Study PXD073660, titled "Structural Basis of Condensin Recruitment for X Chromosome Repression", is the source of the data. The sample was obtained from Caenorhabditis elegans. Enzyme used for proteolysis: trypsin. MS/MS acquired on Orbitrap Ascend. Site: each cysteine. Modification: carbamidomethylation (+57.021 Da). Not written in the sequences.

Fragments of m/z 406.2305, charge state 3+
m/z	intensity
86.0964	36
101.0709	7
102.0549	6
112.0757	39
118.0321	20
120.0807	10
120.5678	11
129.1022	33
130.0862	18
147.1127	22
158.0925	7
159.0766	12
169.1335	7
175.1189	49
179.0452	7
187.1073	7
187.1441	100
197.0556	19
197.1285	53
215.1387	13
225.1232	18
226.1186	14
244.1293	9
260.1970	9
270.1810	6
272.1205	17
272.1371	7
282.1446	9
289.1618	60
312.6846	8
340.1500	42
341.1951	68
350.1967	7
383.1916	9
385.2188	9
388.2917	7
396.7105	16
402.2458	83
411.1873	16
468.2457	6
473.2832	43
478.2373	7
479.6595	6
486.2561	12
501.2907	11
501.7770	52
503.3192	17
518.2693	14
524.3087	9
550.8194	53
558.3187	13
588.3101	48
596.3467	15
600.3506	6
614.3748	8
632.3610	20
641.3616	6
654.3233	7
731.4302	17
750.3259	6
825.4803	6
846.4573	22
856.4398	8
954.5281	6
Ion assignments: y1 +K (147.1127), y2 +I (260.1970), y3 +K (388.2917), y4 +D (503.3192), y5 +E (632.3610), y6 +V (731.4302), y7 +D (846.4573), y8 2+ +K[Formyl] (501.7770), y9 2+ +L (558.3187), b2 +TL (215.1387), b4 +K[Formyl]D (486.2561), y1-H2O (129.1022), y1-NH3 (130.0862), b2-H2O (197.1285), b4-H2O (468.2457), a2 (187.1441), imm(L/I) (86.0964), imm(E) (102.0549)
Suggested sequence: TLK[Formyl]DVEDKIK
Confidence in the match: 0.90
Runners-up: none found
Theoretical neutral mass: 1215.6711 Da | Precursor neutral mass: 1215.670 Da